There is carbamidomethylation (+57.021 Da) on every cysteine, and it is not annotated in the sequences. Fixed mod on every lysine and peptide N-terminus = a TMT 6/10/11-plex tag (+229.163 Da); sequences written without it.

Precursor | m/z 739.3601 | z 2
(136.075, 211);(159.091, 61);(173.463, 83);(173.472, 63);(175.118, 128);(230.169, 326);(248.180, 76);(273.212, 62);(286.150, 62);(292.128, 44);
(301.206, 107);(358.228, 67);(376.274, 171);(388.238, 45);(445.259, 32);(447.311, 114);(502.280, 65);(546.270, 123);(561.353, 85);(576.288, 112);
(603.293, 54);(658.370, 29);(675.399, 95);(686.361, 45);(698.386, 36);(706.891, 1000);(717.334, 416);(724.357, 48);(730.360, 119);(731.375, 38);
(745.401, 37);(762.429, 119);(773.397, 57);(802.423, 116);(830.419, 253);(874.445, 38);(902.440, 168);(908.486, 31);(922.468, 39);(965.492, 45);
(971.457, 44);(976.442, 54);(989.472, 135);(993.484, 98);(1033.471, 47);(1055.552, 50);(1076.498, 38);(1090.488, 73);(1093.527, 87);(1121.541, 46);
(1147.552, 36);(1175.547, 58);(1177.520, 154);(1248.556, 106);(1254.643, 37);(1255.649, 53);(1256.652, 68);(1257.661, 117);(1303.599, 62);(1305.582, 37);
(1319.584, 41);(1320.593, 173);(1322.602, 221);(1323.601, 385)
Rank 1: ASGGPSSESWQR, probability 99%
Mods: only the fixed ones
Elemental formula: C59[13C]4H97N18[15N]O22
Explained intensity: 31%
Bonds covered: 10 of 11
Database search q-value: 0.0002
From protein: DUF1746 domain-containing protein (CTHT_0009400, G0S0B2)
Protein positions: 52-63
Species: Chaetomium thermophilum
Observed mass: 1476.706 Da
Stretches of unproven order: P5-S6
Marked peaks:
(136.075, 211) = ?;(159.091, 61) = immonium W;(173.463, 83) = ?;(173.472, 63) = ?;(175.118, 128) = y1;(230.169, 326) = intact tag;(248.180, 76) = ?;(273.212, 62) = a1;(286.150, 62) = y2-NH3;(292.128, 44) = ?;
(301.206, 107) = b1;(358.228, 67) = ?;(376.274, 171) = ?;(388.238, 45) = b2;(445.259, 32) = b3;(447.311, 114) = ?;(502.280, 65) = b4;(546.270, 123) = ?;(561.353, 85) = ?;(576.288, 112) = y4;
(603.293, 54) = ?;(658.370, 29) = a6;(675.399, 95) = ?;(686.361, 45) = b6;(698.386, 36) = ?;(706.891, 1000) = ?;(717.334, 416) = ?;(724.357, 48) = ?;(730.360, 119) = precursor-H2O++;(731.375, 38) = ?;
(745.401, 37) = a7;(762.429, 119) = ?;(773.397, 57) = b7;(802.423, 116) = ?;(830.419, 253) = ?;(874.445, 38) = a8;(902.440, 168) = b8;(908.486, 31) = ?;(922.468, 39) = ?;(965.492, 45) = ?;
(971.457, 44) = b9-H2O;(976.442, 54) = y8;(989.472, 135) = b9;(993.484, 98) = ?;(1033.471, 47) = y9;(1055.552, 50) = ?;(1076.498, 38) = ?;(1090.488, 73) = y10;(1093.527, 87) = ?;(1121.541, 46) = ?;
(1147.552, 36) = a10;(1175.547, 58) = b10;(1177.520, 154) = y11;(1248.556, 106) = ?;(1254.643, 37) = ?;(1255.649, 53) = ?;(1256.652, 68) = ?;(1257.661, 117) = ?;(1303.599, 62) = b11;(1305.582, 37) = ?;
(1319.584, 41) = ?;(1320.593, 173) = ?;(1322.602, 221) = ?;(1323.601, 385) = ?

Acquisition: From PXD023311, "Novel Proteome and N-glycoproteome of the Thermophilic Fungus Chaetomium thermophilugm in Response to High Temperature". Organism of origin: Thermochaetoides thermophila. Protease used: trypsin. Spectra were acquired by HCD fragmentation; the instrument was Q Exactive Plus.